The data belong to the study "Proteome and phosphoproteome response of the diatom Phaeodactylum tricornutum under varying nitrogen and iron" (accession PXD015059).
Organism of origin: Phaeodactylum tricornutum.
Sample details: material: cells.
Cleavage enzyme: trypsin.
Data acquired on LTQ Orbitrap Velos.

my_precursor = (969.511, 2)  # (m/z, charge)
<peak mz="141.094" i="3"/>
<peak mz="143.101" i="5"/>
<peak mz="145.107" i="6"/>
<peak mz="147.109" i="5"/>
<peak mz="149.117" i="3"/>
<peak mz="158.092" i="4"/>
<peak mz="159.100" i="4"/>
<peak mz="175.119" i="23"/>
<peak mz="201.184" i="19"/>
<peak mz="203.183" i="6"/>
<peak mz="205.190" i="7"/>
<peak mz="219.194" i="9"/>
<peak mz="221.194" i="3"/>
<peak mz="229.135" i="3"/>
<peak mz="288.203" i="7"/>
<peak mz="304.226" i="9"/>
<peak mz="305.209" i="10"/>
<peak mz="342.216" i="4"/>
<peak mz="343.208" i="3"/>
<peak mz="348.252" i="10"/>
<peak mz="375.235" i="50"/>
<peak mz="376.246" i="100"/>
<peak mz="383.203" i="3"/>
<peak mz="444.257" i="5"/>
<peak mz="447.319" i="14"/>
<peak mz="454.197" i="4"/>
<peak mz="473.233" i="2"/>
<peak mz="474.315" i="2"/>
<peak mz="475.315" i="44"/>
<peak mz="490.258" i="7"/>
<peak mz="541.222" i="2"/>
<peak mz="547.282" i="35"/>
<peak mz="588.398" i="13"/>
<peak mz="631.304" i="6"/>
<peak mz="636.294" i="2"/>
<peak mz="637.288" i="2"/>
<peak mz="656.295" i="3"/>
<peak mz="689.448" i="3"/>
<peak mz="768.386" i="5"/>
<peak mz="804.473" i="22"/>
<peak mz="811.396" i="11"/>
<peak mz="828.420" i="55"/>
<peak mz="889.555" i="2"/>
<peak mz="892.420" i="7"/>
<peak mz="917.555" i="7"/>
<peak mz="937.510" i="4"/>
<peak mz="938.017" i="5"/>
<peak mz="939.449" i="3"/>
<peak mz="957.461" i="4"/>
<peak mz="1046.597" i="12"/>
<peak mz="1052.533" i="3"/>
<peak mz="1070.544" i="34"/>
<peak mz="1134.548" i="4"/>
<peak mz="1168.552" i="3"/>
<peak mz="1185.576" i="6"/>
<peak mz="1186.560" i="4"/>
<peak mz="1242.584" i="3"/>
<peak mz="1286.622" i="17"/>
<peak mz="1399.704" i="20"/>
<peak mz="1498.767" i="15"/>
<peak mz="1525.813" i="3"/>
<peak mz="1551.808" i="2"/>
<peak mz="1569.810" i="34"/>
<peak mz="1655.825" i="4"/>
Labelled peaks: 158.092 = y1-NH3, 175.119 = y1, 288.203 = y2, 305.209 = intact tag, 348.252 = a1, 375.235 = y3, 376.246 = b1, 447.319 = a2, 473.233 = y4-NH3, 475.315 = b2, 490.258 = y4, 588.398 = b3, 637.288 = y5, 689.448 = b4, 804.473 = b5, 828.420 = y8-CH4SO, 889.555 = a6, 892.420 = y8, 917.555 = b6, 937.510 = precursor-CH4SO^2, 938.017 = precursor-CH4SO^2 isotope, 957.461 = y9-CH4SO, 1046.597 = b7, 1070.544 = y10-CH4SO, 1134.548 = y10, 1185.576 = y11-CH4SO, 1286.622 = y12-CH4SO, 1399.704 = y13-CH4SO, 1498.767 = y14-CH4SO
Candidate: [+304.2054]-AVLTDLEPGTM[+15.9949]DSIR (confidence 99%)
Mods: an iTRAQ 8-plex tag on the N-terminus and oxidation on M11; Chemical formula: C75[13C]7H140N21[15N]O29S; Explained intensity: 69%; Bond coverage: 12 of 14; Observed mass: 1937.007 Da; Order not shown by the fragments: P8-T10